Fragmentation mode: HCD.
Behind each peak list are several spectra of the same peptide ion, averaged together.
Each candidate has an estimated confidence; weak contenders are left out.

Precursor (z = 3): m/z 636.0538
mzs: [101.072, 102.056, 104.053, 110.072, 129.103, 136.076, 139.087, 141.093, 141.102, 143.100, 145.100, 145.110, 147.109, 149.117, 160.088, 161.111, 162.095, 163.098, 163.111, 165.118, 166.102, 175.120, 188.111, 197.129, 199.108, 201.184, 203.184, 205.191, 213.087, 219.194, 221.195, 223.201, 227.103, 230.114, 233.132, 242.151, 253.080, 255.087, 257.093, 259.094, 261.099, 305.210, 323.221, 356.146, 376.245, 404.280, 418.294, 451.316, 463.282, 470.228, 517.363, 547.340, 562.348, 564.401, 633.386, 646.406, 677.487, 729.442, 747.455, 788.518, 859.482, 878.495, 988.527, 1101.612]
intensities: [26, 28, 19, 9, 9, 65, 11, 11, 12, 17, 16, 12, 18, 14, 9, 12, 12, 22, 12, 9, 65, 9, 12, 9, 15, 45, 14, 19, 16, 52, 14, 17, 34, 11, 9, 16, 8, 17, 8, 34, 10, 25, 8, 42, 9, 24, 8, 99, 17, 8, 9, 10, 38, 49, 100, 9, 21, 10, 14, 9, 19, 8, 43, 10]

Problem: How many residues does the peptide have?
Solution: The peptide is 12 residues long.

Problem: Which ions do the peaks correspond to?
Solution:
451.316	y(1) +K[iTRAQ8plex]
564.401	y(2) +I
677.487	y(3) +L
463.282	b(2) +[iTRAQ8plex]-GT
562.348	b(3) +V
633.386	b(4) +A
859.482	b(6) +PE
988.527	b(7) +E
1101.612	b(8) +L
788.518	y(4)-NH3
356.146	internal PEE
101.072	immonium Q
102.056	immonium E
305.210	tag ion

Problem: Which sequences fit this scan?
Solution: [iTRAQ8plex]-GTVAPEELQLIK[iTRAQ8plex] (confidence 99%)

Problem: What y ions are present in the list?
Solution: y1, y2 and y3.